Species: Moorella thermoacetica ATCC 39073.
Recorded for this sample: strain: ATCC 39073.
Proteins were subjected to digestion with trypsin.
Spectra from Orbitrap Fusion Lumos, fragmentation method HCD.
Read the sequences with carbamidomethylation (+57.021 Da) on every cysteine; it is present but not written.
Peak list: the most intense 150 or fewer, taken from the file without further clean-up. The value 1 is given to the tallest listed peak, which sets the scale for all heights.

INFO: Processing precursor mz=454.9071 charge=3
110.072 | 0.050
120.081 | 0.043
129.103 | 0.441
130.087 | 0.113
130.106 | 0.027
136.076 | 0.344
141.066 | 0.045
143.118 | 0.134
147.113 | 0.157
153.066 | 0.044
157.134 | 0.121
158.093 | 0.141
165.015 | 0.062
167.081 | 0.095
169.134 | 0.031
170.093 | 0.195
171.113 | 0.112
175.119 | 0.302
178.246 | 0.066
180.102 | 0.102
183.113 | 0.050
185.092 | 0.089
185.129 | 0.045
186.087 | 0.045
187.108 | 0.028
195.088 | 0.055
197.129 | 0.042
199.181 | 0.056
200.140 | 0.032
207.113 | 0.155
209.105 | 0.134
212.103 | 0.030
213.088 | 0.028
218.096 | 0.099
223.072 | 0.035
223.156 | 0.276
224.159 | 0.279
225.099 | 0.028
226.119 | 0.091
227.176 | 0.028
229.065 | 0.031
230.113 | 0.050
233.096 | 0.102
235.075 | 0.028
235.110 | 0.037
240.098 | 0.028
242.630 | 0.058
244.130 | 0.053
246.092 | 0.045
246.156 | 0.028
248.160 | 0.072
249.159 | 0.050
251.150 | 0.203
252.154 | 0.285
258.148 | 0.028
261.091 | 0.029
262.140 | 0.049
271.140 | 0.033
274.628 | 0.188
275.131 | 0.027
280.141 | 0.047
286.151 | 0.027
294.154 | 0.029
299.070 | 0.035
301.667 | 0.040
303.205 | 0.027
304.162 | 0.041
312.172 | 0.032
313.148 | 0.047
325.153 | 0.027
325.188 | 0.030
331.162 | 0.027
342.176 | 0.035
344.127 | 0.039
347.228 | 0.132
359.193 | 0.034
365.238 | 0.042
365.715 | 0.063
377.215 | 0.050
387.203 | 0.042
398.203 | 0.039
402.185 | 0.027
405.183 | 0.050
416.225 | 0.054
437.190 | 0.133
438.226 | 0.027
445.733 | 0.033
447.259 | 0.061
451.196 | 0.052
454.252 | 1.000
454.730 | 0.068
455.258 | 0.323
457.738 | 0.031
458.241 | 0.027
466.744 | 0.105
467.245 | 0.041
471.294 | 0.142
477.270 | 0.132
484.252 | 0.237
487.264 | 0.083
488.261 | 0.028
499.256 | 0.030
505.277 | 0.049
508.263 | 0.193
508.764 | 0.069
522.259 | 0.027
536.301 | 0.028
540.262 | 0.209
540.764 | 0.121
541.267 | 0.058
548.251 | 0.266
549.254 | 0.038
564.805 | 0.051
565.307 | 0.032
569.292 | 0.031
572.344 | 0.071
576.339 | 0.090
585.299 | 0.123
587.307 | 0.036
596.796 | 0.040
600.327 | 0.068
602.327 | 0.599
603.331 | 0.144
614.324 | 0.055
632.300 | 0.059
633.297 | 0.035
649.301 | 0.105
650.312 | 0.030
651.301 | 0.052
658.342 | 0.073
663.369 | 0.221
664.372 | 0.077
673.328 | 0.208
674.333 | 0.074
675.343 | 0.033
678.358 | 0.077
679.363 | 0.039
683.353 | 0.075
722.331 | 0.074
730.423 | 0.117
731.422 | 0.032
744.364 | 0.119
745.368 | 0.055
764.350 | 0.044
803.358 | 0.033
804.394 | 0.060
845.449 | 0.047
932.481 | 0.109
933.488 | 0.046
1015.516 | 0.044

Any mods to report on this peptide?
Yes, the peptide carries oxidation on M4.

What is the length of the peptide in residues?
The peptide is 12 residues long.

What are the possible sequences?
VAIM[+15.9949]SDKPQTTR (99%)

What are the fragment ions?
143.118 -> a2; 158.093 -> y1-NH3; 171.113 -> b2; 175.119 -> y1; 301.667 -> y5^2+; 331.162 -> internal SDK; 365.715 -> y6^2+; 377.215 -> y3; 398.203 -> y10^3+; 455.258 -> internal KPQT; 457.738 -> y8-H2O^2+; 458.241 -> y8-H2O^2+ M+1; 466.744 -> y8^2+; 467.245 -> y8^2+ M+1; 487.264 -> y4-H2O; 505.277 -> y4; 508.263 -> y9-CH4SO^2+; 508.764 -> y9-CH4SO^2+ M+1; 540.262 -> y9^2+; 540.764 -> y9^2+ M+1; 541.267 -> y9^2+ M+2; 569.292 -> b6-CH4SO; 585.299 -> y5-NH3; 602.327 -> y5; 603.331 -> y5 M+1; 730.423 -> y6; 731.422 -> y6 M+1; 744.364 -> b7-NH3; 745.368 -> b7-NH3 M+1; 845.449 -> y7; 932.481 -> y8; 933.488 -> y8 M+1; 1015.516 -> y9-CH4SO